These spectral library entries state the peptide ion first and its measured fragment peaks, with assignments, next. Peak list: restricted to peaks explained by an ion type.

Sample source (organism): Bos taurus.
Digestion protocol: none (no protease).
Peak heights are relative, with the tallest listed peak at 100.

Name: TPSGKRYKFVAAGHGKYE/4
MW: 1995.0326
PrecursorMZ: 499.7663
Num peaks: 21
102.055 1 imm(E)
110.071 2 imm(H)
136.075 2 imm(Y)
148.060 3 y_1
171.112 4 a_2
186.123 1 internal GK
199.107 2 b_2
311.123 3 y_2
496.237 5 y_4
633.296 8 y_5
690.318 6 y_6
761.354 4 y_7
832.394 6 y_8
931.462 1 y_9
1363.743 4 b_13
1668.897 1 b_16-NH3
1710.899 12 y_15
1779.908 4 y_16-H2O
1797.931 44 y_16
1894.982 100 y_17
1996.031 49 prec
Chance of being right: 99%

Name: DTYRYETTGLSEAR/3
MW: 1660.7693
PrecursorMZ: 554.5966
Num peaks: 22
102.054 7 imm(E)
136.075 29 imm(Y)
189.086 18 a_2
217.081 15 b_2
231.097 17 internal ET
246.155 21 y_2
375.198 14 y_3
462.229 94 y_4
506.721 6 b_8-H2O++
536.247 10 b_4
575.311 32 y_5
632.333 100 y_6
699.307 9 b_5
733.379 41 y_7
800.352 10 a_6
828.349 38 b_6
834.431 13 y_8
911.389 25 b_7-H2O
929.397 25 b_7
1087.465 59 b_9
1200.543 6 b_10
1445.699 75 y_12
Chance of being right: 99%

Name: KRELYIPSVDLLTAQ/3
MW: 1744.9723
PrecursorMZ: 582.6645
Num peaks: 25
102.054 4 imm(E)
130.049 25 y_1-NH3
136.075 17 imm(Y)
147.076 49 y_1
185.091 3 internal PS
197.127 3 internal LT-H2O
201.086 7 y_2-NH3
215.139 3 internal LT
218.113 20 y_2
319.160 4 y_3
399.185 19 internal PSVD
402.239 6 b_6++
512.270 7 internal PSVDL
625.352 4 internal PSVDLL
690.388 12 b_5
775.478 25 a_6
791.452 6 b_14-H2O++
803.475 37 b_6
1201.648 100 b_10
1286.738 13 a_11
1314.735 81 b_11
1427.818 34 b_12
1510.859 37 b_13-H2O
1528.860 13 b_13
1599.910 9 b_14
Chance of being right: 99%

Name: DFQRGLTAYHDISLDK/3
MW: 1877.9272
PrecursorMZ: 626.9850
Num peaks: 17
147.113 1 y_1
690.365 2 y_6
818.415 1 b_7
827.424 5 y_7
889.450 3 b_8
990.486 2 y_8
1052.514 4 b_9
1189.572 2 b_10
1304.608 5 b_11
1417.681 2 b_12
1486.706 2 b_13-H2O
1504.713 3 b_13
1599.792 2 b_14-H2O
1617.808 2 b_14
1732.824 8 b_15
1763.901 4 y_15
1878.928 100 prec
Chance of being right: 99%